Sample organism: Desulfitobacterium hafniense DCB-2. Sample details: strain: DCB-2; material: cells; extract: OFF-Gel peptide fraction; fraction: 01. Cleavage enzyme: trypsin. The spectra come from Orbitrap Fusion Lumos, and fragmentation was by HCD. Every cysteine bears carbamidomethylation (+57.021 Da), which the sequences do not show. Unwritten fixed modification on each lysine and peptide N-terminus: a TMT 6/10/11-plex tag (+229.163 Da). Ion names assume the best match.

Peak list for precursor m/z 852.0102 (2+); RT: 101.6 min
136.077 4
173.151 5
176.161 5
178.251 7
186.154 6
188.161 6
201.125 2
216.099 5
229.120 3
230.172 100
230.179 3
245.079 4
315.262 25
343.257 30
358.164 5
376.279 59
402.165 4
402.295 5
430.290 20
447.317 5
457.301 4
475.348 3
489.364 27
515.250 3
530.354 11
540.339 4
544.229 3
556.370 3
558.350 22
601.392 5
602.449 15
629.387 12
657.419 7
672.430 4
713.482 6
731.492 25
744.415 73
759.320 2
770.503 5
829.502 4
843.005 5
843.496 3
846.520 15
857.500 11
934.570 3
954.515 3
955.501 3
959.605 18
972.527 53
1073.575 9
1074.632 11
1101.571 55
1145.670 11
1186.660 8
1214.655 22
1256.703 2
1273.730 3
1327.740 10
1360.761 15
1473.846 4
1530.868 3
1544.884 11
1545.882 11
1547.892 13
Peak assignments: 376.28 -> y1 +K; 489.36 -> y2 +I; 602.45 -> y3 +I; 731.49 -> y4 +E; 846.52 -> y5 +D; 959.61 -> y6 +I; 1074.63 -> y7 +D; 1145.67 -> y8 +A; 1273.73 -> y9 +Q; 1360.76 -> y10 +S; 343.26 -> b1 +L; 430.29 -> b2 +S; 558.35 -> b3 +Q; 629.39 -> b4 +A; 744.42 -> b5 +D; 857.50 -> b6 +I; 972.53 -> b7 +D; 1101.57 -> b8 +E; 1214.66 -> b9 +I; 1327.74 -> b10 +I; 713.48 -> y4-H2O; 1256.70 -> y9-NH3; 540.34 -> b3-H2O; 954.52 -> b7-H2O; 955.50 -> b7-NH3; 315.26 -> a1; 402.30 -> a2; 530.35 -> a3; 601.39 -> a4; 829.50 -> a6; 1073.58 -> a8; 1186.66 -> a9; 843.01 -> parent-H2O++; 843.50 -> parent-NH3++; 201.13 -> int DI-CO; 216.10 -> int SQ; 229.12 -> int DI; 245.08 -> int DE; 358.16 -> int IDE; 402.17 -> int SQAD; 230.17 -> tag ion
Call: LSQADIDEIIK (confident)
Formula: C70[13C]8H133N15[15N]2O24; Error: +8.2 ppm; Explained intensity: 86%; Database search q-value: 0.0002; From protein: 4Fe-4S ferredoxin iron-sulfur binding domain protein (Dhaf_0259, B8G0Q8)